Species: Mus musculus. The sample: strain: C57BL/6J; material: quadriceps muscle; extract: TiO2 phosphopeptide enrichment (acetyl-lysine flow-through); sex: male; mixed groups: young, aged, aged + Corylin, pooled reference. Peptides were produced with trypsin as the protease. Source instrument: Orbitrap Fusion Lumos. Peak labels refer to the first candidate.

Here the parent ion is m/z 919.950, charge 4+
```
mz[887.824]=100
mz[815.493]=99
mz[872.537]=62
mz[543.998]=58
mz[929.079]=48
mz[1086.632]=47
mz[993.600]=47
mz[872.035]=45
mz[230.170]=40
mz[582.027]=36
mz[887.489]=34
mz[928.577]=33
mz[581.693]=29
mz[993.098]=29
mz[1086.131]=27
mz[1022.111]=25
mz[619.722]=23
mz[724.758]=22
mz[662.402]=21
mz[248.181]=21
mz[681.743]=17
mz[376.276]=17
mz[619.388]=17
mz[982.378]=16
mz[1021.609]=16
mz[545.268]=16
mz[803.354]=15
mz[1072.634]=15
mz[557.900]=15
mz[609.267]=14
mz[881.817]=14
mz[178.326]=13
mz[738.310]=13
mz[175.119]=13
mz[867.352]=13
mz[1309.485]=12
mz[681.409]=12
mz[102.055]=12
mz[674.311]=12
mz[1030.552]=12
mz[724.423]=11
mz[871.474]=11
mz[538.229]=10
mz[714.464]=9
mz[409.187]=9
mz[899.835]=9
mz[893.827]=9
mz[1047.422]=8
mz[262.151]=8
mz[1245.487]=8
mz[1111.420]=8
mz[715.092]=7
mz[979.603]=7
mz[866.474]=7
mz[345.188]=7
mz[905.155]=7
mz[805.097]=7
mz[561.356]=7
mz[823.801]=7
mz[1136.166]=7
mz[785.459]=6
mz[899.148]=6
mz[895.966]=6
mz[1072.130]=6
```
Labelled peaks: 175.12 (y1 +R), 262.15 (y2 +S), 409.19 (y3 +M(ox)), 538.23 (y4 +E), 609.27 (y5 +A), 738.31 (y6 +E), 867.35 (y7 +E), 982.38 (y8 +D), 1111.42 (y9 +E), 557.90 (b4++), 714.46 (b7++ +PSE), 815.49 (b9++ +SD), 544.00 (b9+++), 872.04 (b10++ +L), 581.69 (b10+++), 928.58 (b11++ +L), 619.39 (b11+++), 993.10 (b12++ +E), 662.40 (b12+++), 1021.61 (b13++ +G), 681.41 (b13+++), 1086.13 (b14++ +E), 724.42 (b14+++), 899.15 (b18+++), 345.19 (y3-CH4SO), 545.27 (y5-CH4SO), 674.31 (y6-CH4SO), 803.35 (y7-CH4SO), 1047.42 (y9-CH4SO), 1309.49 (y11-H3PO4), 102.06 (imm. E), 230.17 (cleaved tag), 582.03 (b10+++ M+1), 619.72 (b11+++ M+1), 681.74 (b13+++ M+1), 724.76 (b14+++ M+1), 872.54 (b10++ M+1), 929.08 (b11++ M+1), 993.60 (b12++ M+1), 1022.11 (b13++ M+1), 1086.63 (b14++ M+1)
Proposed peptides: {"(tmt)-GK(tmt)K(tmt)LPSESDLLEGEVT(ph)DEDEEAEM(ox)SR": "99%"}
Theoretical neutral mass: 3675.7683 Da; Share of listed intensity explained: 75%; Backbone bonds with an ion: 17 of 25; Source protein: Inactive phospholipase C-like protein 1 (Plcl1, Q3USB7); Protein positions: 542-567; Taxon: Mus musculus; Precursor neutral mass: 3675.771 Da; Order taken from the database: G1-L4, P5-E7, S8-D9, V15-D17